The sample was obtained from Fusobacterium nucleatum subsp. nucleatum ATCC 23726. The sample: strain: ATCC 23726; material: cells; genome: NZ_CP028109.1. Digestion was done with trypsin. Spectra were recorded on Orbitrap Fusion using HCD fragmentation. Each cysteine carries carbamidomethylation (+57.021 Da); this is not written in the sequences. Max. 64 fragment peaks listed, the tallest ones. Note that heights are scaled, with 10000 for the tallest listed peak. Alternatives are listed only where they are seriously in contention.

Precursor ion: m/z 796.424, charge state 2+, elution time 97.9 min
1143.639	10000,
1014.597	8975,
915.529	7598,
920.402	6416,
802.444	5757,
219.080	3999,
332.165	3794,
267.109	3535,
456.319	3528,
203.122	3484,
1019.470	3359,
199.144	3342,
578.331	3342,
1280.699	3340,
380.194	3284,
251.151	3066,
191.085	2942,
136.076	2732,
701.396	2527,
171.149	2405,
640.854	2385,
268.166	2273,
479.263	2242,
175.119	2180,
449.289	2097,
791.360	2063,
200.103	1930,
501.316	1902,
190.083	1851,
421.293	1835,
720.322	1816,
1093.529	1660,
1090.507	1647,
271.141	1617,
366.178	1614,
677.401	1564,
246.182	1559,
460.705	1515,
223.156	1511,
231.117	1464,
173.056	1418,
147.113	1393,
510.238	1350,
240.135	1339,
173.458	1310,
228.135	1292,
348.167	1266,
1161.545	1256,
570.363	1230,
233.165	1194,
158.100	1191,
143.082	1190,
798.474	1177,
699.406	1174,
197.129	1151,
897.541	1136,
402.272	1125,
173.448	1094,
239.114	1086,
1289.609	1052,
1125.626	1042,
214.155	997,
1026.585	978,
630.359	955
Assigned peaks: y(1) +K = 147.11, y(2) +V = 246.18, y(4) +PI = 456.32, y(5) +N = 570.36, y(6) +E = 699.41, y(7) +V = 798.47, y(8) +V = 897.54, y(9) +E = 1026.59, b(2) +M(+15.99)A = 219.08, b(3) +L = 332.17, y(10)-H2O^2+ = 578.33, b(3)-CH4SO = 268.17, a(2) = 191.09
Peptide call: M(+15.99)ALSFEVVENPIVK, confident
Share of listed intensity explained: 19%
Bond coverage: 10 of 13
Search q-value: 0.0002
Organism: Fusobacterium nucleatum
Observed mass: 1590.833 Da
Likely co-fragmented peptide: VVLHEVLTAELAAAR/2 at m/z 796.46, with y(1) = 175.12, b(2) = 199.14, b(4) = 449.29, y(5) = 501.32, y(6) = 630.36, b(6) = 677.40, y(7) = 701.40, y(8) = 802.44, y(9) = 915.53, y(10) = 1014.60, y(11) = 1143.64, y(12) = 1280.70